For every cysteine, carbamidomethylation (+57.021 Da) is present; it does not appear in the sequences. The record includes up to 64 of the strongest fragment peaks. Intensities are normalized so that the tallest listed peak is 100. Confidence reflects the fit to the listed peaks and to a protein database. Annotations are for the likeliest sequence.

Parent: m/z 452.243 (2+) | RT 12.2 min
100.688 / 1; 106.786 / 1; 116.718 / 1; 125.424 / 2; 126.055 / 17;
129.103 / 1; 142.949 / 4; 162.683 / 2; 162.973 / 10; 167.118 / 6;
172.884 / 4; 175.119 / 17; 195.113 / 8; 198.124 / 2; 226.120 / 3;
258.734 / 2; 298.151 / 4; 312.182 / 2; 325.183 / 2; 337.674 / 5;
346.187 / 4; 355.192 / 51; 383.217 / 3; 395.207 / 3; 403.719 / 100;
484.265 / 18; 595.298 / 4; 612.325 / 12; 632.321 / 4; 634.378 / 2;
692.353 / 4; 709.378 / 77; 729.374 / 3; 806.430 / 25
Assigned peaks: 175.119 is y1, 312.182 is y2, 383.217 is y3, 484.265 is y4, 612.325 is y5, 709.378 is y6, 355.192 is y6^2+, 806.430 is y7, 403.719 is y7^2+, 195.113 is b2, 729.374 is b7, 595.298 is y5-NH3, 298.151 is y5-NH3^2+, 692.353 is y6-NH3, 346.187 is y6-H2O^2+, 395.207 is y7-NH3^2+, 167.118 is a2, 198.124 is PQ-CO internal, 226.120 is PQ internal, 632.321 is PPQTAH internal
Proposed sequence: PPPQTAHR
Assignment confidence: 0.99
Modifications: none
Molecular formula: C39H62N14O11
Theoretical neutral mass: 902.4722 Da
Cleavages seen: 7 of 7
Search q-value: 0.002
Protein's organism: Homo sapiens
Observed mass: 902.471 Da
Cleavage: one end was not made by the enzyme
Order not shown by the fragments: none

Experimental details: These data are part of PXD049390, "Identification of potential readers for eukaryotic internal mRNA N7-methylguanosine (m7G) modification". The analysed material came from Homo sapiens. Sample details: strain: HepG2; material: cell lysate; extract: biotinylated RNA probe streptavidin pull-down; fraction: gel band 05. Protease: trypsin. MS used: Orbitrap Fusion Lumos.